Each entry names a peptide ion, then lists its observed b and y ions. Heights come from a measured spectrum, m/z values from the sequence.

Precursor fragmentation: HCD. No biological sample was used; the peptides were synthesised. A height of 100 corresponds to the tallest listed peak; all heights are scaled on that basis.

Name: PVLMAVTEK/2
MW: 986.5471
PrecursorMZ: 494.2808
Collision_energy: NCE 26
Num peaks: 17
147.113 4 y(1)
197.128 45 b(2)
276.155 2 y(2)
310.213 13 b(3)
377.203 7 y(3)
396.220 1 y(7)^2
441.253 2 b(4)
445.754 1 y(8)^2
476.271 4 y(4)
512.290 3 b(5)
547.309 11 y(5)
611.359 2 b(6)
678.349 27 y(6)
712.406 1 b(7)
791.433 100 y(7)
841.449 1 b(8)
890.502 20 y(8)

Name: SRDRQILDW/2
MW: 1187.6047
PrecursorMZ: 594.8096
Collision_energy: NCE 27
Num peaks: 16
205.097 4 y(1)
244.140 1 b(2)
258.138 1 b(4)^2
320.124 5 y(2)
322.167 1 b(5)^2
359.167 6 b(3)
378.709 2 b(6)^2
433.208 1 y(3)
435.251 4 b(7)^2
473.243 1 y(7)^2
492.765 100 b(8)^2
515.268 1 b(4)
551.294 1 y(8)^2
674.351 1 y(5)
830.452 5 y(6)
945.479 2 y(7)

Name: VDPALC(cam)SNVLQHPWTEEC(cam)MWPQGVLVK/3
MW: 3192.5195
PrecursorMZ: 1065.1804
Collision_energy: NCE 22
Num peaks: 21
147.113 9 y(1)
215.103 17 b(2)
359.265 24 y(3)
383.193 38 b(4)
496.277 83 b(5)
656.307 27 b(6)
740.466 76 y(7)
809.396 9 b(14)^2
926.546 26 y(8)
930.445 88 y(15)^2
956.451 25 b(9)
998.974 26 y(16)^2
1063.003 16 y(17)^2
1068.978 12 b(18)^2
1119.545 43 y(18)^2
1217.617 13 y(10)
1226.101 30 y(20)^2
1227.537 34 b(20)^2
1269.617 46 y(21)^2
1349.632 100 y(22)^2
1406.174 37 y(23)^2

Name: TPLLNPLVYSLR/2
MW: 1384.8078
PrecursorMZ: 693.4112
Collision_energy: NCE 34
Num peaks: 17
175.119 20 y(1)
199.108 31 b(2)
288.203 2 y(2)
312.192 57 b(3)
375.235 5 y(3)
424.255 8 y(7)^2
425.276 19 b(4)
481.277 2 y(8)^2
538.298 15 y(4)
539.319 15 b(5)
637.367 11 y(5)
642.887 8 y(11)^2
750.451 6 y(6)
847.504 100 y(7)
961.547 61 y(8)
1074.631 28 y(9)
1187.715 15 y(10)

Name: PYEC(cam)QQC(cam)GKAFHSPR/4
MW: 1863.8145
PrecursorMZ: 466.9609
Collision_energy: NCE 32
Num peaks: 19
175.119 43 y(1)
248.635 26 y(4)^2
261.123 50 b(2)
272.172 55 y(2)
322.169 10 y(5)^2
357.688 20 y(6)^2
359.204 100 y(3)
390.166 44 b(3)
421.735 12 y(7)^2
450.246 36 y(8)^2
496.263 64 y(4)
530.261 66 y(9)^2
550.197 27 b(4)
594.291 12 y(10)^2
643.331 51 y(5)
678.255 13 b(5)
714.368 63 y(6)
738.335 24 y(12)^2
899.485 9 y(8)

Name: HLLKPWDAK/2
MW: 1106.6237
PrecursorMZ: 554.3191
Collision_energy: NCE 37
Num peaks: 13
147.113 33 y(1)
218.150 48 y(2)
251.150 100 b(2)
333.177 15 y(3)
364.234 16 b(3)
388.234 4 b(6)^2
481.266 6 b(8)^2
519.256 7 y(4)
616.309 96 y(5)
744.404 16 y(6)
857.488 32 y(7)
890.488 8 b(7)
970.572 15 y(8)

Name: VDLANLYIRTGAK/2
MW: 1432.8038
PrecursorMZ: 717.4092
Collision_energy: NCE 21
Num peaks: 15
147.113 9 y(1)
328.187 11 b(3)
399.224 6 b(4)
518.301 7 y(9)^2
532.320 9 y(5)
553.819 7 y(10)^2
610.362 100 y(11)^2
626.351 8 b(6)
645.404 9 y(6)
667.875 10 y(12)^2
808.468 26 y(7)
921.552 11 y(8)
1035.595 14 y(9)
1106.632 6 y(10)
1287.706 8 b(12)

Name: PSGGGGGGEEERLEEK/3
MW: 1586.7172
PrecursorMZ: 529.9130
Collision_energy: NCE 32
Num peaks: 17
147.113 21 y(1)
185.092 17 b(2)
276.155 15 y(2)
299.135 4 b(4)
402.217 4 y(6)^2
413.178 3 b(6)
559.770 4 y(9)^2
588.281 4 y(10)^2
616.791 6 y(11)^2
645.302 18 y(12)^2
656.792 10 b(14)^2
673.813 15 y(13)^2
702.323 64 y(14)^2
721.313 4 b(15)^2
745.840 100 y(15)^2
932.468 6 y(7)
1232.575 3 y(11)

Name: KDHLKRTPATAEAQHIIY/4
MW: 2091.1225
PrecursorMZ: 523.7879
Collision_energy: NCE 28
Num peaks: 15
182.081 88 y(1)
295.165 9 y(2)
383.556 3 b(10)^3
407.235 10 b(11)^3
450.249 21 b(12)^3
516.615 5 b(14)^3
562.301 100 b(15)^3
574.830 11 b(10)^2
599.995 62 b(16)^3
610.349 14 b(11)^2
637.690 30 b(17)^3
674.870 8 b(12)^2
710.389 6 b(13)^2
774.418 45 b(14)^2
842.948 23 b(15)^2

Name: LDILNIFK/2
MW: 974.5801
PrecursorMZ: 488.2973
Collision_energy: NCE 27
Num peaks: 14
147.113 8 y(1)
229.118 57 b(2)
294.181 17 y(2)
342.202 13 b(3)
374.242 9 y(6)^2
407.265 7 y(3)
455.286 2 b(4)
521.308 34 y(4)
569.329 6 b(5)
634.392 66 y(5)
682.413 2 b(6)
747.476 100 y(6)
829.482 1 b(7)
862.503 86 y(7)

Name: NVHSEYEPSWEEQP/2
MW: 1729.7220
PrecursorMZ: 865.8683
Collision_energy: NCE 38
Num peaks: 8
116.071 64 y(1)
351.178 65 b(3)
438.210 24 b(4)
567.252 50 b(5)
730.315 37 b(6)
859.358 100 b(7)
1043.443 18 b(9)
1229.522 8 b(10)

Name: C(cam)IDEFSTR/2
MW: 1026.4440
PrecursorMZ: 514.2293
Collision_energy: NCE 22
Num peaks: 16
175.119 2 y(1)
274.122 32 b(2)
276.167 2 y(2)
320.158 1 y(5)^2
363.199 11 y(3)
377.672 1 y(6)^2
389.149 8 b(3)
434.214 1 y(7)^2
510.267 18 y(4)
518.192 6 b(4)
639.310 12 y(5)
665.260 2 b(5)
752.292 1 b(6)
754.337 100 y(6)
853.340 1 b(7)
867.421 5 y(7)

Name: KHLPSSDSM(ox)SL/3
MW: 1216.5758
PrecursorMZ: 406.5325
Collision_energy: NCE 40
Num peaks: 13
110.071 34 immonium H
132.102 70 y(1)
219.134 37 y(2)
266.161 54 b(2)
325.685 5 b(6)^2
379.245 100 b(3)
383.198 31 b(7)^2
426.714 20 b(8)^2
500.232 11 b(9)^2
563.330 5 b(5)
650.362 8 b(6)
765.389 15 b(7)
852.421 14 b(8)

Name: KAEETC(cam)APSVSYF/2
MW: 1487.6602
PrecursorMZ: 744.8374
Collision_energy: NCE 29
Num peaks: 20
166.086 34 y(1)
200.139 3 b(2)
329.150 60 y(2)
329.182 6 b(3)
360.155 3 b(6)^2
395.674 8 b(7)^2
416.182 11 y(3)
458.225 7 b(4)
487.716 12 b(9)^2
559.272 9 b(5)
580.766 22 b(11)^2
699.335 29 y(6)
719.303 16 b(6)
770.372 3 y(7)
790.340 100 b(7)
887.393 3 b(8)
974.425 25 b(9)
1073.493 51 b(10)
1160.525 53 b(11)
1323.589 8 b(12)